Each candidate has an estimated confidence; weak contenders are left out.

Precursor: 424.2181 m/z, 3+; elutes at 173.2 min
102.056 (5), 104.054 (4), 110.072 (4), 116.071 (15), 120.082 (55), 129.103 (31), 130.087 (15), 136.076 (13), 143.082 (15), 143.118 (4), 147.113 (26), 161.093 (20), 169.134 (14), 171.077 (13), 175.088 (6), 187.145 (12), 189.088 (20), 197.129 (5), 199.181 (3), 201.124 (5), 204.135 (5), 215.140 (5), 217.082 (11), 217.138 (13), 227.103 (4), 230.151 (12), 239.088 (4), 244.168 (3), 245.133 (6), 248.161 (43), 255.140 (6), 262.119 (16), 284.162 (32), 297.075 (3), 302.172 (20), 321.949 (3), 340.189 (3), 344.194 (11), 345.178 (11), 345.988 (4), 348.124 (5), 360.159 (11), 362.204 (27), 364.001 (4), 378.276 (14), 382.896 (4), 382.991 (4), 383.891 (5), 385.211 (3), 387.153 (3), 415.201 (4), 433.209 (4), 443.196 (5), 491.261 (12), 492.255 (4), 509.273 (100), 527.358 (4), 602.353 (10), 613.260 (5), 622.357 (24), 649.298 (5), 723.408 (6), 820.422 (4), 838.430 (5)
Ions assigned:
147.113: y1
248.161: y2
362.204: y3
509.273: y4
255.140: y4 2+
622.357: y5
723.408: y6
838.430: y7
189.088: b2
302.172: b3
433.209: b4
129.103: y1-H2O
130.087: y1-NH3
230.151: y2-H2O
116.071: y2-NH3 2+
344.194: y3-H2O
345.178: y3-NH3
491.261: y4-H2O
820.422: y7-H2O
171.077: b2-H2O
284.162: b3-H2O
415.201: b4-H2O
161.093: a2
187.145: TL-CO internal
197.129: TL-H2O internal
215.140: TL internal
217.082: DT internal
217.138: LM-CO internal
245.133: LM internal
262.119: FN internal
348.124: MDT internal
360.159: LMD internal
104.054: imm M
120.082: imm F
Candidates:
#1 STLMDTLFNTK - firm, 99%
Mods: none
Error: +3.9 ppm
Explained intensity: 78%
Order taken from the database: S1-T2

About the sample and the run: Sample species: Homo sapiens. Conditions of this sample: material: colorectal tissue, microdissected cells (FFPE); clinical group: adenoma. The digestion used trypsin. Method used for fragmentation: HCD.